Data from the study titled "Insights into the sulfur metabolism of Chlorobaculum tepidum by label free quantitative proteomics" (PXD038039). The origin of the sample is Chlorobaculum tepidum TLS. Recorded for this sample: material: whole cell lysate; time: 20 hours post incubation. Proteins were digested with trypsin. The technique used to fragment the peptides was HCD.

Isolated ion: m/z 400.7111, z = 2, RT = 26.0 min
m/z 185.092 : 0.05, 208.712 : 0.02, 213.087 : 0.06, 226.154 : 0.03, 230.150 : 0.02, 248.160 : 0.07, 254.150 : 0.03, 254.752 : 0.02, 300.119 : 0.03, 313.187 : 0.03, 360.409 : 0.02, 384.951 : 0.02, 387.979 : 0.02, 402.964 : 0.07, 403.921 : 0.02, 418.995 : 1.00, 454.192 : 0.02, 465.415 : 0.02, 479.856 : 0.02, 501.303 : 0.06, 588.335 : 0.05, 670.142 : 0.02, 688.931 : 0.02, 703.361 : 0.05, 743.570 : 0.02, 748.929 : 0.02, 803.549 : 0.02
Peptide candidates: {"PDSPGVTK": 0.99}
PTMs: none
Elemental formula: C34H57N9O13
Error: +0.1 ppm
From protein: Glutamate-1-semialdehyde 2,1-aminomutase (hemL, Q8KAQ7)
Residues: 167-174
Measured neutral mass: 799.408 Da
Residues whose order the peaks leave open: P4-G5, T7-K8
What each peak is: y2 (248.160) | y5 (501.303) | y6 (588.335) | y7 (703.361) | b2 (213.087) | b3 (300.119) | b5 (454.192) | y2-H2O (230.150) | a2 (185.092) | internal PGV (254.150)